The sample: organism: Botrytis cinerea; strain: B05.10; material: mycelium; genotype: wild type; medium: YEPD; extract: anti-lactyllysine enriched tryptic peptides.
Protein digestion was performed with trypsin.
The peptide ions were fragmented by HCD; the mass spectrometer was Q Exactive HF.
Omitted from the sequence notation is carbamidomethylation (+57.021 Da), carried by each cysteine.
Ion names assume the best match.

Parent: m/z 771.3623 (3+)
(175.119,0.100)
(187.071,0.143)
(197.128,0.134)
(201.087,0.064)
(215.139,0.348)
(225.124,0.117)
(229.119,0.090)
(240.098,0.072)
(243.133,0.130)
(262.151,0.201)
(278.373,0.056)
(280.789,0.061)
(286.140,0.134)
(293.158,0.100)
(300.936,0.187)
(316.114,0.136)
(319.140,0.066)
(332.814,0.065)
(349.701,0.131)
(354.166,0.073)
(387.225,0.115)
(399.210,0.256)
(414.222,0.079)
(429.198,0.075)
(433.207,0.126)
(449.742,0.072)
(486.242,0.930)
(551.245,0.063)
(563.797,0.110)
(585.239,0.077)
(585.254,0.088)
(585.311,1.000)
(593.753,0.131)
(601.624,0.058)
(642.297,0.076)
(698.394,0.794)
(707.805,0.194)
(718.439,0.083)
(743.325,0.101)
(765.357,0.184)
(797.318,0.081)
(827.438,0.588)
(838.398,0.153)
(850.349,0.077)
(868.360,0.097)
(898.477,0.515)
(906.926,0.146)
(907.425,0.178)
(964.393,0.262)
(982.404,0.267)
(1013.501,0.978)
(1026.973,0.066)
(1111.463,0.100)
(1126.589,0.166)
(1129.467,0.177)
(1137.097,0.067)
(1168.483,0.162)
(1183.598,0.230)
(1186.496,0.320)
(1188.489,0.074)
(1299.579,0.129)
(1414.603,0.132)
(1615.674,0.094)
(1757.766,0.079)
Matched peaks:
m/z 175.119: y1 +R
m/z 262.151: y2 +S
m/z 399.210: y3 +H
m/z 486.242: y4 +S
m/z 585.311: y5 +V
m/z 293.158: y5(2+)
m/z 698.394: y6 +L
m/z 349.701: y6(2+)
m/z 827.438: y7 +E
m/z 414.222: y7(2+)
m/z 898.477: y8 +A
m/z 449.742: y8(2+)
m/z 1013.501: y9 +D
m/z 1126.589: y10 +L
m/z 563.797: y10(2+)
m/z 1183.598: y11 +G
m/z 838.398: y15(2+)
m/z 906.926: y16(2+) +H
m/z 243.133: b2 +EI
m/z 797.318: b6
m/z 868.360: b7 +A
m/z 982.404: b8 +N
m/z 1129.467: b9 +F
m/z 1186.496: b10 +G
m/z 593.753: b10(2+)
m/z 1299.579: b11 +L
m/z 1414.603: b12 +D
m/z 707.805: b12(2+)
m/z 743.325: b13(2+) +A
m/z 1026.973: y18-NH3(2+)
m/z 225.124: b2-H2O
m/z 354.166: b3-H2O
m/z 850.349: b7-H2O
m/z 964.393: b8-H2O
m/z 1111.463: b9-H2O
m/z 1168.483: b10-H2O
m/z 585.239: b10-NH3(2+)
m/z 215.139: a2
m/z 765.357: prec-H2O(3+)
m/z 187.071: int(DA)
m/z 201.087: int(AE)
m/z 229.119: int(LD)
m/z 286.140: int(GLD)
m/z 316.114: int(DAE)
m/z 319.140: int(NFG)
m/z 429.198: int(LDAE)
m/z 433.207: int(FGLD)
m/z 907.425: y16(2+) isotope
Candidates: {"EIEQHCANFGLDAELVSHSR": "99%"}
Modifications: only the fixed ones | Mass error: -0.0 ppm | Share of listed intensity explained: 89% | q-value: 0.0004 | Order taken from the database: E1-I2, E3-Q4